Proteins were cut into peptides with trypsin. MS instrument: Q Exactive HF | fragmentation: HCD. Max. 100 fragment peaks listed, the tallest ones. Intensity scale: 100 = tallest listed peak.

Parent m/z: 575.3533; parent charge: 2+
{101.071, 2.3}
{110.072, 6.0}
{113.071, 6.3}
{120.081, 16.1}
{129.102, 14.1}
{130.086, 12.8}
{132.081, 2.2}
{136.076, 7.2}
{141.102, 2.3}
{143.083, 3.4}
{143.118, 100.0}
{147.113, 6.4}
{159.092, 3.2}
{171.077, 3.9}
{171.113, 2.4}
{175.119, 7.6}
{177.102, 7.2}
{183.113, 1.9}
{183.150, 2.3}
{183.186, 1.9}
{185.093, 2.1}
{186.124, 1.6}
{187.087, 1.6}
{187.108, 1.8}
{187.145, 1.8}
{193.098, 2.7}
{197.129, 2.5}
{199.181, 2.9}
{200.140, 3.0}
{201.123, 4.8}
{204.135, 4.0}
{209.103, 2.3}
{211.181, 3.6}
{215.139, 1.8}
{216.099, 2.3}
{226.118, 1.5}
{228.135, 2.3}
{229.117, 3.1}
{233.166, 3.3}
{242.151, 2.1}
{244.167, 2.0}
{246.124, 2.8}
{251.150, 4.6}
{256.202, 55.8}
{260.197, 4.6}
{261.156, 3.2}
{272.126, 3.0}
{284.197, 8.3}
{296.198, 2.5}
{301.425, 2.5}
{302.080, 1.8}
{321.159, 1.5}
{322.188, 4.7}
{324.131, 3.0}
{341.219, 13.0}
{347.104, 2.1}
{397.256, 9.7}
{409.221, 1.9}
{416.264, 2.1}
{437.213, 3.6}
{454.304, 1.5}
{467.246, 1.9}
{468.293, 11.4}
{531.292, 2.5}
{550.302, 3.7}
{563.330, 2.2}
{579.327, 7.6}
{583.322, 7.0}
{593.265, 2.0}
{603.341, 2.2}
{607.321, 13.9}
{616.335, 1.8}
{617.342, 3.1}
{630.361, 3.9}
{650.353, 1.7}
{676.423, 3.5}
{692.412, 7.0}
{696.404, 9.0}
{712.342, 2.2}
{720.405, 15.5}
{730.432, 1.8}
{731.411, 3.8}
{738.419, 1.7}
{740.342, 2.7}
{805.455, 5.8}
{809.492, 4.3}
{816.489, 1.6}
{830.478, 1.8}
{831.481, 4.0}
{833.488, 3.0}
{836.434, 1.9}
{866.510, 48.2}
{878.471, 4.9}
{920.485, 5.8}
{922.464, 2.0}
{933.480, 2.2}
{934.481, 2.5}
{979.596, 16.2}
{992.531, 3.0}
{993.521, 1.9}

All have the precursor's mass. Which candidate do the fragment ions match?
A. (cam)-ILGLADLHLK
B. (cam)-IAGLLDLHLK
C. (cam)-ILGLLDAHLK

The answer is C. Ion matches (b and y): 11 for A, 6 for B and 13 for C.

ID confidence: good
Peaks accounted for: 110.072 immonium H, 129.102 y1-H2O, 130.086 y1-NH3, 143.118 a1, 147.113 y1, 171.113 b1, 201.123 LD-CO internal, 209.103 AH internal, 229.117 LD internal, 251.150 HL internal, 256.202 a2, 260.197 y2, 284.197 b2, 322.188 AHL internal, 324.131 DAH internal, 341.219 b3, 397.256 y3, 437.213 LDAH internal, 454.304 b4, 468.293 y4, 583.322 y5, 696.404 y6, 809.492 y7, 866.510 y8, 979.596 y9